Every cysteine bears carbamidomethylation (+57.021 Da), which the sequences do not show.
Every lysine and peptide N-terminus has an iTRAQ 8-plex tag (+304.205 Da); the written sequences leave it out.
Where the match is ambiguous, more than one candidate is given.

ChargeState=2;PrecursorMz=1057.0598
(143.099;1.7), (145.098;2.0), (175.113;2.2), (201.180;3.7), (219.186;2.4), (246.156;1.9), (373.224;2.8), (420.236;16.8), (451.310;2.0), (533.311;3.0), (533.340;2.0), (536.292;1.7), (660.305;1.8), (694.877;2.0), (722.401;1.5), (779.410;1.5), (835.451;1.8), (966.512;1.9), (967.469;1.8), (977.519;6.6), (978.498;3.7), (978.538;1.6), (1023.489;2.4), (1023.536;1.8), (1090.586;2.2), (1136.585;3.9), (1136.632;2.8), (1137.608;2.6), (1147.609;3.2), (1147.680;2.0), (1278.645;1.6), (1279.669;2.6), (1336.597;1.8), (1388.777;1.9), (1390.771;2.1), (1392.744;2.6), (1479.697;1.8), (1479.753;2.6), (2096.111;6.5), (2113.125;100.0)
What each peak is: 420.236 b1, 977.519 y9, 1136.585 b8, 1147.609 y11, 373.224 y3, 1479.753 y14, 1023.489 b7, 1090.586 y10, 835.451 b5, 536.292 y4, 1278.645 y12, 779.410 y7
Match: DITSNMGLPTGSVYPTR
Posterior probability: 0.99
Molecular formula: C84[13C]7H149N24[15N]O30S; Calculated mass: 2112.0828 Da; Precursor error: +10.5 ppm; Intensity explained: 22%; Backbone bonds with an ion: 9 of 16; Neutral mass: 2112.105 Da

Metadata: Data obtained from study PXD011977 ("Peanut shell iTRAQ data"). The sample material stems from Arachis hypogaea. Recorded for this sample: run type: fraction series; material: shell; extract: high-pH reversed-phase peptide fraction; itraq channels: mixed treatment conditions. The protease here was trypsin. Instrument for these spectra: TripleTOF 5600.